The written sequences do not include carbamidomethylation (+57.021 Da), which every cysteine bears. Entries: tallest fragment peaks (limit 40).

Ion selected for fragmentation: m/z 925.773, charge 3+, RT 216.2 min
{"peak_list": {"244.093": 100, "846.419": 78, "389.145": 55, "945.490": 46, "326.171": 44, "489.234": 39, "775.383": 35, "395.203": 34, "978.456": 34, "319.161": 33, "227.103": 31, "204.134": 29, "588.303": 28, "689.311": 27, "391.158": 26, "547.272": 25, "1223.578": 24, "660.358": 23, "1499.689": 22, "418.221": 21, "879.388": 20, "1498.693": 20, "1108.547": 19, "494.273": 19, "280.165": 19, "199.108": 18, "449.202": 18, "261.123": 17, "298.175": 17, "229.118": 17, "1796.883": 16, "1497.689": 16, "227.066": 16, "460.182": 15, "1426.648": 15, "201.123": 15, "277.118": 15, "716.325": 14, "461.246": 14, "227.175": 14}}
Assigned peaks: 204.134 (y2) | 319.161 (y3) | 547.272 (y5) | 660.358 (y6) | 775.383 (y7) | 846.419 (y8) | 945.490 (y9) | 1108.547 (y10) | 1223.578 (y11) | 1499.689 (y13) | 227.066 (b2-H2O) | 280.165 (int. VPT-H2O) | 298.175 (int. VPT) | 326.171 (int. PEV) | 449.202 (int. N[+0.9840]YVA) | 489.234 (int. PEVY) | 588.303 (int. PEVYV) | 689.311 (int. PTVFEN[+0.9840])
Sequence: DEFPEVYVPTVFEN[+0.9840]YVADIEVDGK (0.85); DEFPEVYVPTVFENYVADIEVDGK with an M+1 precursor (0.10)
A deamidated peptide is hard to tell from a heavier isotope of the unmodified one.
Molecular formula: C128H183N25O44
Monoisotopic mass: 2774.2851 Da
Explained intensity: 50%
Backbone bonds with an ion: 10 of 23
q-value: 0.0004
Species: Taeniopygia guttata
Precursor neutral mass: 2774.297 Da
Order not shown by the fragments: D1-V11, F12-E13, E20-V21, G23-K24

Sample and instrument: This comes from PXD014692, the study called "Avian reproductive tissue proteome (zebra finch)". Species sampled: Taeniopygia guttata. Conditions of this sample: run type: fraction series; extract: RIPA buffer protein extract, SDS-PAGE in-gel tryptic digest. Cleaved with trypsin. Recorded with HCD fragmentation (instrument: Q Exactive).